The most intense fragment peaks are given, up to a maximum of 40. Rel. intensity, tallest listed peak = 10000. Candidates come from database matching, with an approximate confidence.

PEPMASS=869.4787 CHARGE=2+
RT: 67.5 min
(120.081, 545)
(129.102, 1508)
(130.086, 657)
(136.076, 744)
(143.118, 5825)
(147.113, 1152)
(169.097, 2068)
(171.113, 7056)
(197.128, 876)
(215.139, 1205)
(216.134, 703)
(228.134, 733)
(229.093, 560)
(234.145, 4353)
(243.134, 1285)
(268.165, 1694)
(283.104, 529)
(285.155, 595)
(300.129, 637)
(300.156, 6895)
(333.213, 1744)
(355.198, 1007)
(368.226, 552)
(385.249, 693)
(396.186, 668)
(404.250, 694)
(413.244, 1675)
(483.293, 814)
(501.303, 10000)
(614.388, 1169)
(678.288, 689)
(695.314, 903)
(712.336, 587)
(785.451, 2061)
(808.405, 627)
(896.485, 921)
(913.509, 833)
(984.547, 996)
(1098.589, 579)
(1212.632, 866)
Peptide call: GIEILNNAQGNLPAVSK
Estimated confidence: 99%
Precursor mass error: +0.4 ppm
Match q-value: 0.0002
Precursor neutral mass: 1736.943 Da
Residues the ladder does not order: G1-I2, G10-N11
Marked peaks: y1-H2O at 129.102; y1-NH3 at 130.086; a2 at 143.118; y1 at 147.113; internal-PA at 169.097; b2 at 171.113; internal-IE-CO at 215.139; y2-H2O at 216.134; internal-LN at 228.134; internal-NN at 229.093; y2 at 234.145; internal-IE at 243.134; internal-PAV at 268.165; internal-GNL at 285.155; internal-NNA at 300.129; b3 at 300.156; y3 at 333.213; internal-PAVS at 355.198; y4 at 404.250; y5-H2O at 483.293; y5 at 501.303; y6 at 614.388; y8 at 785.451; y9-NH3 at 896.485; y9 at 913.509; y10 at 984.547; y11 at 1098.589; y12 at 1212.632

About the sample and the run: Proteolytic enzyme: trypsin. Acquisition was done on Q Exactive.